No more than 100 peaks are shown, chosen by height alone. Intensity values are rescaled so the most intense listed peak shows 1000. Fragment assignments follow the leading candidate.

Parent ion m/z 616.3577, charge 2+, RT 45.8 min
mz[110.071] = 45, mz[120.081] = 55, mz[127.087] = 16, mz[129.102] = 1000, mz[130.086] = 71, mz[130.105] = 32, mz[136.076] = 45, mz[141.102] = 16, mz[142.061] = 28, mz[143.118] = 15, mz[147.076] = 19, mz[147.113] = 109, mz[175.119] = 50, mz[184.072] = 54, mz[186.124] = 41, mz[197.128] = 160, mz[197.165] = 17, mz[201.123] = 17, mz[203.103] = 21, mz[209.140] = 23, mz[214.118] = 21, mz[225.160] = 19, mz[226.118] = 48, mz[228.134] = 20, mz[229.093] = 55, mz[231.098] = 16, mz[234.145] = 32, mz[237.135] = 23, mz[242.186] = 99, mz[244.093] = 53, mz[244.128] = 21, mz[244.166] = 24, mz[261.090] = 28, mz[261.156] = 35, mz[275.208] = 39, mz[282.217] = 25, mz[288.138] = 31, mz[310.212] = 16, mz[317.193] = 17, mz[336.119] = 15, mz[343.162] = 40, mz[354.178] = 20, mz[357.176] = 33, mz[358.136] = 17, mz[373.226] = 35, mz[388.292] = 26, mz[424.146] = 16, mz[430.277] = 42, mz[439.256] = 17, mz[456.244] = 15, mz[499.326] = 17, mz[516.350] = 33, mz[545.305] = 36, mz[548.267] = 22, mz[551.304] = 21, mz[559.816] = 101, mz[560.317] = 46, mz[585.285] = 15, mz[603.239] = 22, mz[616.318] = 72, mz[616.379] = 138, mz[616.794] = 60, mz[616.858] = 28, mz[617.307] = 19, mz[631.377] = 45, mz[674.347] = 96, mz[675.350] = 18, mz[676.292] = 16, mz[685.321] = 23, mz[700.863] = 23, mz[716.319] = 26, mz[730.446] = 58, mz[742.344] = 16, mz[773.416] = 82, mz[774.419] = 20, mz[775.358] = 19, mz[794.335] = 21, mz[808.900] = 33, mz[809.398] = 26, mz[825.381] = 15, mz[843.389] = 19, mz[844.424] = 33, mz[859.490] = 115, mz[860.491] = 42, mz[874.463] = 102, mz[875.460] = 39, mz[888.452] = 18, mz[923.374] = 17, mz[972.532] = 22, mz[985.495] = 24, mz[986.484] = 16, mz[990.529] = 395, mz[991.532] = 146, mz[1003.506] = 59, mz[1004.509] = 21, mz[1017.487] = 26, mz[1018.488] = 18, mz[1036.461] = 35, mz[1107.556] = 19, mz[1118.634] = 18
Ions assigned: y1-H2O at 129.102; y8 at 990.529; y8 isotope at 991.532; y7 at 859.490; y1 at 147.113; y9(2+) at 559.816; b2 at 242.186; y1-NH3 at 130.086; y6 at 730.446; y9(2+) isotope at 560.317; y5 at 631.377; y7 isotope at 860.491; int VDQ at 343.162; y2 at 275.208; b3 at 373.226; y4 at 516.350; b7 at 844.424; int DQL at 357.176; y1-H2O isotope at 130.105; y3 at 388.292; y9-NH3(2+) at 551.304; b2-NH3 at 225.160; y4-NH3 at 499.326; int VDQL at 456.244
Putative peptide: LKMEVDQLKK (confidence 99%)
Modifications: none | Molecular formula: C54H98N14O16S | Calculated monoisotopic mass: 1230.7006 Da | Mass error: +0.2 ppm | Bond coverage: 9 of 9 | Precursor neutral mass: 1230.701 Da | Order taken from the database: none

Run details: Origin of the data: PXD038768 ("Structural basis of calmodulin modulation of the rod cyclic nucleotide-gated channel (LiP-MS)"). Taxon: Bos taurus. Rod outer segments in LiP buffer, calmodulin titration, 5 min proteinase K or water, boiled, deoxycholate, TCEP/iodoacetamide, trypsin/Lys-C, C18 cleanup; Easy-nLC 1200 C18 120 min gradient, Orbitrap Exploris 480, 41-window DIA; pooled DDA for library. Experimental condition: material: rod outer segment membranes. Protease: trypsin. Fragmentation was carried out by HCD, with Orbitrap Exploris 480 as the instrument.